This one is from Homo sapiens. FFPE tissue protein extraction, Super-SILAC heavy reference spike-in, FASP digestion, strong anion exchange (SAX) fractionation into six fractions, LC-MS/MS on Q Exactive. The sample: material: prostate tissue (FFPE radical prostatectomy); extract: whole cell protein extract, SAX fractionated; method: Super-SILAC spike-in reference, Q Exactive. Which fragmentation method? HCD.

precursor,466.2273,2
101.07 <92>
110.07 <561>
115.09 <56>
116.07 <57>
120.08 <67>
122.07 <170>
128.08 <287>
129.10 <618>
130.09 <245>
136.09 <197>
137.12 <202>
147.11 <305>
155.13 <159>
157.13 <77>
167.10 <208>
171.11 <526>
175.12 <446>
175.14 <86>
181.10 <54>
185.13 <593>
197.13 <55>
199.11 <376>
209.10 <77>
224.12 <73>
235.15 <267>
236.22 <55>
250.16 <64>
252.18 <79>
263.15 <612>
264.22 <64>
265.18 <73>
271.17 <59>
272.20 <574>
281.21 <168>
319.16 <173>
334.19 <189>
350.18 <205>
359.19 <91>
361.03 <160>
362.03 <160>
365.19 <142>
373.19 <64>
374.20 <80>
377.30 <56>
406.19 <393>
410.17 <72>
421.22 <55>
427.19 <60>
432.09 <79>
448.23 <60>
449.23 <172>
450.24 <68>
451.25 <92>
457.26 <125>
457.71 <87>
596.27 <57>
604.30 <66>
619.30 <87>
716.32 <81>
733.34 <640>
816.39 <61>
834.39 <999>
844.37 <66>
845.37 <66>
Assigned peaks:
* 147.11 = y1
* 319.16 = y3
* 406.19 = y4
* 619.30 = y6
* 733.34 = y7
* 834.39 = y8
* 199.11 = b2
* 427.19 = b4
* 129.10 = y1-H2O
* 130.09 = y1-NH3
* 716.32 = y7-NH3
* 816.39 = y8-H2O
* 181.10 = b2-H2O
* 410.17 = b4-NH3
* 171.11 = a2
* 457.71 = p-NH3²⁺
Proposed sequence: PTNNVSGDK
P(correct): 99%
Modifications: none
Calculated mass: 930.4407 Da
Mass error: -0.7 ppm
Explained intensity: 39%
Backbone bonds with an ion: 7 of 8
Source protein: 2'-5'-oligoadenylate synthase 2 (OAS2, P29728)
Residues: 297-305
Protein's organism: Homo sapiens
Measured neutral mass: 930.440 Da
Order not shown by the fragments: G7-D8